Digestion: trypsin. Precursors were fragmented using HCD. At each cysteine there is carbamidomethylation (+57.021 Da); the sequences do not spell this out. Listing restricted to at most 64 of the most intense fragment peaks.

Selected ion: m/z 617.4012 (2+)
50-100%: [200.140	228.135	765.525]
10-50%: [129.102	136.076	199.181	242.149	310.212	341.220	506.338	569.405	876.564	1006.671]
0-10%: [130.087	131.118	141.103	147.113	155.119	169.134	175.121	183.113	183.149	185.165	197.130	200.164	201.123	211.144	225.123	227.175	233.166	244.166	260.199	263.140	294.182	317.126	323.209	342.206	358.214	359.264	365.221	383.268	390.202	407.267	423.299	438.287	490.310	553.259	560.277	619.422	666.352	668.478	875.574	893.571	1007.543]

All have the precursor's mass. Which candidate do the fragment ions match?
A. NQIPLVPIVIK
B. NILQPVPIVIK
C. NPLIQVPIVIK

B

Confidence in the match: high
Labelled peaks: y1 at 147.11, y2 at 260.20, y3 at 359.26, y5 at 569.41, y6 at 668.48, y7 at 765.53, y7²⁺ at 383.27, y9 at 1006.67, b2 at 228.14, b3 at 341.22, y1-H2O at 129.10, y1-NH3 at 130.09, y8-NH3 at 876.56, b3-H2O at 323.21, a2 at 200.14, int. PV-CO at 169.13, int. PI-CO at 183.15, int. PV at 197.13, int. IL-CO at 199.18, int. PI at 211.14, int. IL at 227.18, int. LQ at 242.15, int. PVP at 294.18, int. VPI at 310.21, int. PVPI at 407.27, int. PIVI at 423.30, int. PVPIV at 506.34, int. PVPIVI at 619.42